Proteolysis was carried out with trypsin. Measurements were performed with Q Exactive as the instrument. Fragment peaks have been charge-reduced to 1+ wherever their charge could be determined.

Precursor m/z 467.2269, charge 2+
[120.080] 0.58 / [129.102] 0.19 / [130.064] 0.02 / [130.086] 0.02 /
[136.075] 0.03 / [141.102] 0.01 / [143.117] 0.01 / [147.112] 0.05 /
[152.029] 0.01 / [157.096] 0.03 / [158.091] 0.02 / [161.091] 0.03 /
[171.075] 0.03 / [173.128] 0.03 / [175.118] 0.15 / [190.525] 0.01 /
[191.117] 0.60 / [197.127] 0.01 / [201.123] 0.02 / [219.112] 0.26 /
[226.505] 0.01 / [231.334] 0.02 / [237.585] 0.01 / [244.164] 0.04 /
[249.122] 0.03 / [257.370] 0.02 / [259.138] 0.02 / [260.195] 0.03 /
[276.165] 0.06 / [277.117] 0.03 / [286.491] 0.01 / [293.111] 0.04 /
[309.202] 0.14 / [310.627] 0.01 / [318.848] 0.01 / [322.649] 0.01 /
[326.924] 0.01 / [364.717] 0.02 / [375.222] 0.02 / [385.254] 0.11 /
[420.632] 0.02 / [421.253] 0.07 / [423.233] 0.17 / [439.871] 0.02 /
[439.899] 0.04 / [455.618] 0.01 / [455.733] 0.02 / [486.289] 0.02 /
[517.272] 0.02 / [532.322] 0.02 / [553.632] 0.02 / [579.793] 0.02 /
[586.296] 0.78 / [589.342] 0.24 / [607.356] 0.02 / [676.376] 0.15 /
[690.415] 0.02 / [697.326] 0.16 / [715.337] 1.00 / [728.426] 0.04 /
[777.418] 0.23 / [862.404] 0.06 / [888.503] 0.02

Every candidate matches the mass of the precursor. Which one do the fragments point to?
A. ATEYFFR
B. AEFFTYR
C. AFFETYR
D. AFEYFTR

Which one? D, AFEYFTR. b and y ions matched in the spectrum: 2 for A, 3 for B, 4 for C and 7 for D.

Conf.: very strong
Labelled peaks:
y(5)	715.34
y(4)	586.30
a(2)	191.12
F immonium	120.08
b(2)	219.11
y(3)	423.23
y(5)-H2O	697.33
y(1)	175.12
y(2)	276.17
y(6)	862.40
internal EY	293.11
internal FT	249.12
internal FE	277.12
Y immonium	136.08
y(1)-NH3	158.09
y(2)-NH3	259.14